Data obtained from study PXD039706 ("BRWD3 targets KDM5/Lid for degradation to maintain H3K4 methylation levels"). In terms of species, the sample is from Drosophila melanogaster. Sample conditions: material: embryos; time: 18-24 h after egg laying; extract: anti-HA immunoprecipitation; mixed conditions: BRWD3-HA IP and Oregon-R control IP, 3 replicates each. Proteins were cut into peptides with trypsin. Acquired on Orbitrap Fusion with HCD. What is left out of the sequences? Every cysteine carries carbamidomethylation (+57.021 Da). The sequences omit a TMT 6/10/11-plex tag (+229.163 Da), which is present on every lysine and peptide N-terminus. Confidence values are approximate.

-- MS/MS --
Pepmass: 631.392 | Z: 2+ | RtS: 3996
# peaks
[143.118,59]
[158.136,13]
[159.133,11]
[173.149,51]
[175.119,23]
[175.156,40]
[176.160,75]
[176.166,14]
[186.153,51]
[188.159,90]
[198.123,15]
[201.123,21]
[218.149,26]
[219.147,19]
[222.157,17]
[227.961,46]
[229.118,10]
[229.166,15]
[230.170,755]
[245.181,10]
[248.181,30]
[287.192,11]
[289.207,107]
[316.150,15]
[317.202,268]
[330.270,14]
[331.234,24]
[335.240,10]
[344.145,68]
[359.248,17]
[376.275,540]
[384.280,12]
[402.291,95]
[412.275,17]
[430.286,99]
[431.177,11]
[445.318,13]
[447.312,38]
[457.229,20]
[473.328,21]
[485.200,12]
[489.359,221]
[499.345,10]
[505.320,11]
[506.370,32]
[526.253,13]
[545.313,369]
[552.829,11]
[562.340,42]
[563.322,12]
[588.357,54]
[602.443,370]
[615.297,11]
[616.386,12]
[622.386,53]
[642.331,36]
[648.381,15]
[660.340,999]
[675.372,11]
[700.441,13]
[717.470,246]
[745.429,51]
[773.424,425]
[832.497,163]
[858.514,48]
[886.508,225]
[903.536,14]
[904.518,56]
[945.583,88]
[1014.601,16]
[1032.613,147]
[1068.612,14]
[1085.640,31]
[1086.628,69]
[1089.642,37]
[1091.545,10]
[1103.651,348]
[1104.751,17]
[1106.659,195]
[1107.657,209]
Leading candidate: SLDDIIK
Chance of being right: 0.70
Alternative assignments: SIDDLIK 0.20; SIDDIIK 0.10
Peak labels, assuming the first: y1 376.275, y2 489.359, y3 602.443, y4 717.470, y5 832.497, y6 945.583, b1 317.202, b2 430.286, b3 545.313, b4 660.340, b5 773.424, b6 886.508, y1-17 359.248, y4-17 700.441, b2-18 412.275, b4-18 642.331, a1 289.207, a2 402.291, a5 745.429, a6 858.514, precursor-18(2+) 622.386, LD-28 internal 201.123, LD internal 229.118, LDD internal 344.145, LDDI internal 457.229, intact tag 230.170